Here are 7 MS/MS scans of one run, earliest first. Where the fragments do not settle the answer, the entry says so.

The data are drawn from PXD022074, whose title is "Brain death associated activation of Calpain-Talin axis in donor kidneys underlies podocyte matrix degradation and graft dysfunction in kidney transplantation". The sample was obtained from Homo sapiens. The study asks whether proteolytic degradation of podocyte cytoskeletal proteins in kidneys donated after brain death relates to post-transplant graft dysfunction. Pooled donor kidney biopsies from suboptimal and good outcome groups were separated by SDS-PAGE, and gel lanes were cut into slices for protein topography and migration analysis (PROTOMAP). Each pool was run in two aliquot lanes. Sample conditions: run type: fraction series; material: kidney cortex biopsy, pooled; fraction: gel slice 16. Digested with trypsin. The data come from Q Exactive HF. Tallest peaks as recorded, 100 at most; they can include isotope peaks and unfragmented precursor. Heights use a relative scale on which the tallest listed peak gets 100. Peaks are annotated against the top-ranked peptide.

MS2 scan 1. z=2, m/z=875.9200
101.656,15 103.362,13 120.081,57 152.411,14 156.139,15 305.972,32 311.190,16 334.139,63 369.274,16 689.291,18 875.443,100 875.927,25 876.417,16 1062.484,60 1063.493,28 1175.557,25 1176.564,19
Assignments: 1062.484 [y9] | 1175.557 [y10 +L] | 334.139 [b3 +GEF] | 120.081 [imm(F)] | 1063.493 [y9 13C] | 1176.564 [y10 13C]
Suggested sequence: GEFLQLGSKENENER as its M+1 isotope (tentative); else GEFLQ(deam)LGSKENENER (doubtful)

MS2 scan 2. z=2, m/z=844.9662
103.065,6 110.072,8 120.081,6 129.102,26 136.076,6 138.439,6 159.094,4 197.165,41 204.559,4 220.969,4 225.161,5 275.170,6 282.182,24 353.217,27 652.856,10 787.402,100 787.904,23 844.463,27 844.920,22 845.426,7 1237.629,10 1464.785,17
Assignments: 275.170 [y2 +QK] | 1237.629 [y11] | 1464.785 [y14 +GAV] | 225.161 [b2 +(+26)-VV] | 282.182 [b3 +G] | 353.217 [b4 +A] | 129.102 [y1-H2O] | 197.165 [a2] | 136.076 [imm(Y)]
Suggested sequence: (+26)-VVGAVGSDEKVAYLQK (doubtful)

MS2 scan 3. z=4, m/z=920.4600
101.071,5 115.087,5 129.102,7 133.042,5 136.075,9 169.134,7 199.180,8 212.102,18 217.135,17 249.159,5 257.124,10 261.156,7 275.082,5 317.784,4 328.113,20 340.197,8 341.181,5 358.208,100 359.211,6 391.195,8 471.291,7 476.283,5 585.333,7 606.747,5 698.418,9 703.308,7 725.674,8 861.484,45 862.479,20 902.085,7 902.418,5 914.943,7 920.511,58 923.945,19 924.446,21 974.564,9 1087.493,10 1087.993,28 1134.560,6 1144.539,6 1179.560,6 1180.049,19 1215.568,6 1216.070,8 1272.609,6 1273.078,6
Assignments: 261.156 [y2 +NK] | 358.208 [y3 +P] | 471.291 [y4 +I] | 585.333 [y5 +N] | 698.418 [y6 +L] | 861.484 [y7 +Y] | 974.564 [y8 +I] | 703.308 [b11++] | 923.945 [b15++] | 1087.493 [b18++ +PDD] | 1179.560 [b20++ +IA] | 129.102 [y1-H2O] | 340.197 [y3-H2O] | 341.181 [y3-NH3] | 914.943 [b15-H2O++] | 217.135 [a2] | 212.102 [int. PN] | 257.124 [int. QQ] | 275.082 [int. NC(cam)] | 328.113 [int. PDD] | 391.195 [int. YLN] | 101.071 [imm(Q)] | 133.042 [imm(C(cam))] | 136.075 [imm(Y)] | 359.211 [y3 13C] | 862.479 [y7 13C] | 924.446 [b15++ 13C] | 1087.993 [b18++ 13C]
Suggested sequence: IMQQMSDHRYDKLTVPDDIAANC(cam)IYLNIPNK as its M+2 isotope (tentative); else IMQQ(deam)MSDHRYDKLTVPDDIAANC(cam)IYLNIPNK as its M+1 isotope (doubtful); else IMQ(deam)QMSDHRYDKLTVPDDIAANC(cam)IYLNIPNK as its M+1 isotope (doubtful); else IMQQMSDHRYDKLTVPDDIAAN(deam)C(cam)IYLNIPNK as its M+1 isotope (doubtful)
Protein match: N(G),N(G)-dimethylarginine dimethylaminohydrolase 1 (DDAH1, O94760) | Taxon: Homo sapiens

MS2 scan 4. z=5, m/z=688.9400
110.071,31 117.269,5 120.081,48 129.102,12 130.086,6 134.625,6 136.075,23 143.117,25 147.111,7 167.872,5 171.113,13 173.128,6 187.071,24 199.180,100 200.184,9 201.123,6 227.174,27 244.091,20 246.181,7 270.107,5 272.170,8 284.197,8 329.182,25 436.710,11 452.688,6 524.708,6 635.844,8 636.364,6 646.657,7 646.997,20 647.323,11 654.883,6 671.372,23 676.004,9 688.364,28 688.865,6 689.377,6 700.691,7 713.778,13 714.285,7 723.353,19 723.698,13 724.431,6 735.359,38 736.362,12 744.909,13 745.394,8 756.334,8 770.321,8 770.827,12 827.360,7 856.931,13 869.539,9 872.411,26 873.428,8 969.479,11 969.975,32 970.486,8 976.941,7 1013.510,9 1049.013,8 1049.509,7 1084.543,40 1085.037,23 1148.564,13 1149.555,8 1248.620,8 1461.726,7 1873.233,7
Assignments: 147.111 [y1 +K] | 246.181 [y2 +V] | 869.539 [y8] | 635.844 [y12++] | 671.372 [y13++ +A] | 744.909 [y14++ +F] | 713.778 [b11++] | 770.321 [b12++ +L] | 129.102 [y1-H2O] | 130.086 [y1-NH3] | 110.071 [imm(H)] | 120.081 [imm(F)] | 136.075 [imm(Y)] | 714.285 [b11++ 13C] | 770.827 [b12++ 13C]
Suggested sequence: YSEKC(cam)HDFQC(cam)ALLAN(deam)LFASEGQPGKVIEVK as its M+1 isotope (tentative); else YSEKC(cam)HDFQC(cam)ALLANLFASEGQPGKVIEVK as its M+2 isotope (tentative)
Protein match: Ester hydrolase C11orf54 (C11orf54, Q9H0W9) | Taxon: Homo sapiens

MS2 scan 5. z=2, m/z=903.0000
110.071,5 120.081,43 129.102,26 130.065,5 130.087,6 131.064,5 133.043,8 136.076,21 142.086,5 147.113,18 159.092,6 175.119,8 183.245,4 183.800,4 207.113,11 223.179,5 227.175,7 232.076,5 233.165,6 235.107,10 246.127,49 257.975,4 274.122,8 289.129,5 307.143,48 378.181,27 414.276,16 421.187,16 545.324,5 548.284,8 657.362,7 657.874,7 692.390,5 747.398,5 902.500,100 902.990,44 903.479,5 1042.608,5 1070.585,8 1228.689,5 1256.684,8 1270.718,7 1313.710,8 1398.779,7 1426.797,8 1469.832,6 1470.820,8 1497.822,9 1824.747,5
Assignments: 147.113 [y1 +K] | 307.143 [y2 +C(cam)] | 378.181 [y3 +A] | 548.284 [y5 +GL] | 1270.718 [y11] | 692.390 [y12++ +L] | 274.122 [b2 +C(cam)I] | 421.187 [b3 +F] | 747.398 [b6 +LGR] | 1256.684 [b10] | 1313.710 [b11 +G] | 657.362 [b11++] | 1426.797 [b12 +L] | 1497.822 [b13 +A] | 129.102 [y1-H2O] | 130.087 [y1-NH3] | 289.129 [y2-H2O] | 133.043 [a1] | 246.127 [a2] | 1469.832 [a13] | 227.175 [int. IL] | 232.076 [int. AC(cam)] | 120.081 [imm(F)] | 159.092 [imm(W)]
Suggested sequence: C(cam)IFLGRPILWGLAC(cam)K as its M+1 isotope (confident)
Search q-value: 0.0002 | Protein match: 2-Hydroxyacid oxidase 2 (HAO2, Q9NYQ3) | Taxon: Homo sapiens

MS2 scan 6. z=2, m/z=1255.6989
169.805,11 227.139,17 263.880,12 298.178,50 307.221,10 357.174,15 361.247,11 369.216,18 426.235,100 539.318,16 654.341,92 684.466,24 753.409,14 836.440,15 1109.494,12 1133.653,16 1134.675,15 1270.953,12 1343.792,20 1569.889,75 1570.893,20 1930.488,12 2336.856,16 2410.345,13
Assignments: 361.247 [y3 +TLK] | 684.466 [y6 +PLL] | 1133.653 [y10] | 1343.792 [y12 +PL] | 1569.889 [y14 +PE] | 227.139 [b2 +(ac)-IA] | 298.178 [b3 +A] | 369.216 [b4 +A] | 426.235 [b5 +G] | 539.318 [b6 +L] | 654.341 [b7 +D] | 753.409 [b8 +V] | 836.440 [b9-H2O] | 357.174 [int. AGLD] | 1570.893 [y14 13C]
Suggested sequence: (ac)-IAAAGLDVTSPEPLPTNHPLLTLK (fairly confident)
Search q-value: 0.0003 | Protein match: Glyoxylate reductase/hydroxypyruvate reductase (GRHPR, Q9UBQ7) | Taxon: Homo sapiens

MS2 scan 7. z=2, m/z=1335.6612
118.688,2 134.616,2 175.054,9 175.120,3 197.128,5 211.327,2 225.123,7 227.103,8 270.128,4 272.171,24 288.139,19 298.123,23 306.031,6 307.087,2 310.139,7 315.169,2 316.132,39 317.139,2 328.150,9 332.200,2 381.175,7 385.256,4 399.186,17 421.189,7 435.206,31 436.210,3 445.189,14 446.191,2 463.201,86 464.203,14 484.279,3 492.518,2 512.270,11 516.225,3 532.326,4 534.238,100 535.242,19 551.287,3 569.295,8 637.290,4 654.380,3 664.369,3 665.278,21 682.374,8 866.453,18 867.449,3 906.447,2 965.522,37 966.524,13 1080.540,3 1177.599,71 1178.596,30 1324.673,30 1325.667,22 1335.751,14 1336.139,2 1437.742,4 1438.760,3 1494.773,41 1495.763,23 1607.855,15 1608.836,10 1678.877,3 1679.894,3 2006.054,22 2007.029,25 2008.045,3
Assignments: 175.120 [y1 +R] | 272.171 [y2 +P] | 385.256 [y3 +L] | 532.326 [y4 +F] | 866.453 [y8] | 965.522 [y9 +V] | 1080.540 [y10 +D] | 1177.599 [y11 +P] | 1324.673 [y12 +F] | 1437.742 [y13 +L] | 1494.773 [y14 +G] | 1607.855 [y15 +I] | 1678.877 [y16 +A] | 2006.054 [y19 +PET] | 316.132 [b2 +(ac)-C(cam)L] | 463.201 [b3 +F] | 534.238 [b4 +A] | 665.278 [b5 +M] | 298.123 [b2-H2O] | 445.189 [b3-H2O] | 516.225 [b4-H2O] | 175.054 [a1] | 288.139 [a2] | 435.206 [a3] | 227.103 [int. PE] | 310.139 [int. PET-H2O] | 328.150 [int. PET] | 332.200 [int. LFA] | 399.186 [int. PETA] | 512.270 [int. PETAI] | 569.295 [int. PETAIG] | 317.139 [b2 13C] | 436.210 [a3 13C] | 446.191 [b3-H2O 13C] | 464.203 [b3 13C] | 535.242 [b4 13C] | 867.449 [y8 13C] | 966.524 [y9 13C] | 1178.596 [y11 13C] | 1325.667 [y12 13C] | 1679.894 [y16 13C]
Suggested sequence: (ac)-C(cam)LFAMPETAIGLFPDVGGGYFLPR (fairly confident)
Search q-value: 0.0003 | Protein match: 3-hydroxyisobutyryl-CoA hydrolase, mitochondrial (HIBCH, Q6NVY1) | Taxon: Homo sapiens